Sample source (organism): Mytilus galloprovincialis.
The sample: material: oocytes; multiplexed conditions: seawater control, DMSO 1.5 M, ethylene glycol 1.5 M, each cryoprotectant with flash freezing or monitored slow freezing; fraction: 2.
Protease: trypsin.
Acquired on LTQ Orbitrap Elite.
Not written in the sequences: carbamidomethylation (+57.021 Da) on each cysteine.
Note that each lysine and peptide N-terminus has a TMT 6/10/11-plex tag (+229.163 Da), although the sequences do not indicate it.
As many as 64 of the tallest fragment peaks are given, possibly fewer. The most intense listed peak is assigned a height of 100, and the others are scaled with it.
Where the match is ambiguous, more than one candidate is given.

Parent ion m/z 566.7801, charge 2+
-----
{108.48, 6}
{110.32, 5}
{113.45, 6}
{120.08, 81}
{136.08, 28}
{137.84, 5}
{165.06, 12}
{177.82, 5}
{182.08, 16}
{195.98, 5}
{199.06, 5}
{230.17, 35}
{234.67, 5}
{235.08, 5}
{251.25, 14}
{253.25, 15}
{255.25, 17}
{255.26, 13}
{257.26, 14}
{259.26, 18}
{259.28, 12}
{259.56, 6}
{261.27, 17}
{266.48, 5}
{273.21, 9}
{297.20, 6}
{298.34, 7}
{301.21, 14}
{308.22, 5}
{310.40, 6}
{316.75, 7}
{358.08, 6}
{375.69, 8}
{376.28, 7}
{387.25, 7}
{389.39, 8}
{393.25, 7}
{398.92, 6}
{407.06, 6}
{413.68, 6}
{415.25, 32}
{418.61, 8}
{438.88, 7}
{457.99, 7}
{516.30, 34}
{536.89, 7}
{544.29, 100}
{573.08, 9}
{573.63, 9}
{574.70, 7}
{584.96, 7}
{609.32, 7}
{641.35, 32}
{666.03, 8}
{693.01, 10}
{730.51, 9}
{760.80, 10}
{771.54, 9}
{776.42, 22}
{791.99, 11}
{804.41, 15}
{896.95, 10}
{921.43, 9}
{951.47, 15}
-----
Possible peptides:
* ANEPYFY [98%]
Precursor mass error: +1.5 ppm | Cleavages seen: 6 of 6 | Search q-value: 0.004 | Measured neutral mass: 1131.546 Da | Termini: one end was not made by the enzyme
Assigned peaks: 120.08 is imm. F, 136.08 is imm. Y, 182.08 is y1, 230.17 is intact tag, 273.21 is a1, 301.21 is b1, 387.25 is a2, 415.25 is b2, 516.30 is a3, 544.29 is b3, 641.35 is b4, 776.42 is a5, 804.41 is b5, 951.47 is b6